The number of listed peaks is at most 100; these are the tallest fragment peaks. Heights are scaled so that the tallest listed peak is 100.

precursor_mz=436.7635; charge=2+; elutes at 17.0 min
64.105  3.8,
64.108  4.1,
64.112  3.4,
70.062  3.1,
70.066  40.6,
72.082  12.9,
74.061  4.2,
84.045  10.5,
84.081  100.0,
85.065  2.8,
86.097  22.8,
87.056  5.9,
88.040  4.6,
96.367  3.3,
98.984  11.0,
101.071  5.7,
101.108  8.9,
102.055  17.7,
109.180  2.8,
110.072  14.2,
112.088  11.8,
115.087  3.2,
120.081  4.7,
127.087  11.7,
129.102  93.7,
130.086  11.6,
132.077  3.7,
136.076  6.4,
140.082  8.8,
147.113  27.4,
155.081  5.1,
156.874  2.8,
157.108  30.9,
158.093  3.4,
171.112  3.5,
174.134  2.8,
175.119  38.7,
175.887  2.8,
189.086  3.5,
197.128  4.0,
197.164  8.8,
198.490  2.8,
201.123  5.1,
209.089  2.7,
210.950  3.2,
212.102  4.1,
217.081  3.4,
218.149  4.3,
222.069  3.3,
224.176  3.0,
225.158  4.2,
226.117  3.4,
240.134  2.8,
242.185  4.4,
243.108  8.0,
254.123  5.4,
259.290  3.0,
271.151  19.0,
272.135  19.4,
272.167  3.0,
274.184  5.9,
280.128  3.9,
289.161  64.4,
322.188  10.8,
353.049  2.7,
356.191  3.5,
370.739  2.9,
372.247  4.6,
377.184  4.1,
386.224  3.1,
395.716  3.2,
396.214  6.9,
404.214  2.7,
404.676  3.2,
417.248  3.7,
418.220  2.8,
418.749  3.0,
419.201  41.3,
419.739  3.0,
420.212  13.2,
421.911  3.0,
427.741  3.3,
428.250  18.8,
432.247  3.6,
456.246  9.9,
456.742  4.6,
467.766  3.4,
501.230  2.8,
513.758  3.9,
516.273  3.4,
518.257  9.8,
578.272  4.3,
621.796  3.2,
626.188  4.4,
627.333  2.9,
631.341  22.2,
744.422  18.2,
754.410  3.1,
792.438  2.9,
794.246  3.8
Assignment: KILGENAK, probability 0.65; or KLINQEK, probability 0.05
The evidence is split between these peptides.
Observed mass: 871.512 Da
Peak labels for the leading candidate: immonium E-H2O = 84.045, immonium K-NH3 = 84.081, immonium L/I = 86.097, immonium N = 87.056, a1 = 101.108, immonium E = 102.055, y1-H2O = 129.102, y1-NH3 = 130.086, y1 = 147.113, y2-NH3 = 201.123, y2 = 218.149, b2-H2O = 224.176, b2-NH3 = 225.158, b2 = 242.185, precursor-NH3(2+) = 428.250, y5-NH3 = 501.230, y5 = 518.257, y6 = 631.341, y7 = 744.422

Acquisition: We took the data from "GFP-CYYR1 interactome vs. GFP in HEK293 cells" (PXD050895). Biological source: Homo sapiens. Sample conditions: strain: HEK293; material: cell lysate; extract: GFP-Trap affinity pull-down. The digesting enzyme was trypsin. Spectra were acquired by HCD fragmentation; the instrument was Q Exactive HF-X.